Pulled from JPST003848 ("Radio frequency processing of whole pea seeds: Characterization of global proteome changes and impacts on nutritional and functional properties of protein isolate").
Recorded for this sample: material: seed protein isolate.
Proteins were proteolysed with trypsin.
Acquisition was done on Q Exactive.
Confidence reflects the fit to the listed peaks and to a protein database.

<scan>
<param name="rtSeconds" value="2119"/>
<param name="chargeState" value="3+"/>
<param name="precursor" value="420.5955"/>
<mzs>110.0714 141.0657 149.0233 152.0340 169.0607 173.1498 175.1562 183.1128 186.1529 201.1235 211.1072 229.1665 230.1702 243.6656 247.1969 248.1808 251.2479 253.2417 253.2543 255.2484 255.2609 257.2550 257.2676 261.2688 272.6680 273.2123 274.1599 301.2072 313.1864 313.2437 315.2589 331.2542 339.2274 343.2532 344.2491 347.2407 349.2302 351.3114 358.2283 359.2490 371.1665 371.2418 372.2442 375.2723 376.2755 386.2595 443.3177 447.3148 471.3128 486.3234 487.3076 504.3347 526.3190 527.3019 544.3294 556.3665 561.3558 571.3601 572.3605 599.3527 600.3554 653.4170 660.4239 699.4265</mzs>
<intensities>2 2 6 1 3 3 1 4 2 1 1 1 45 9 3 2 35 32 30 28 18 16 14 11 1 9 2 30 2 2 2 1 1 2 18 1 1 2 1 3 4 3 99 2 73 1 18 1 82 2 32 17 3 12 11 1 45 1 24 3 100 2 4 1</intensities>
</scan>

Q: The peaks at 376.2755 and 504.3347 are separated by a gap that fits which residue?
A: Spacing 128.0592 -> glutamine (Q), residue mass 128.0586.

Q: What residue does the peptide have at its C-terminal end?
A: K (lysine).

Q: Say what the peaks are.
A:
ion	m/z
y1	376.2755
y2	504.3347
y3	561.3558
y4	660.4239
b1	301.2072
b2	372.2442
b3	471.3128
b4	600.3554
b5	699.4265
y1-NH3	359.2490
y2-H2O	486.3234
y2-NH3	487.3076
y3-NH3	544.3294
y3-NH3++	272.6680
a1	273.2123
a2	344.2491
a3	443.3177
a4	572.3605
whole tag	230.1702

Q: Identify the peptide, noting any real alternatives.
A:
  (tmt)-AAVEVGQK(tmt) (firm, 99%)

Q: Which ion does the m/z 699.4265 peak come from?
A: The signal at m/z 699.4265 is annotated b5: the first 5 residues (AAVEV), charge 1+.

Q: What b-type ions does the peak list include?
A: b1, b2, b3, b4 and b5.

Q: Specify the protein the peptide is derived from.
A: RRM domain-containing protein (KIW84_024009, A0A9D4YEH8, Pisum sativum), residues 237 to 244.

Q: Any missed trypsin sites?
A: It has none.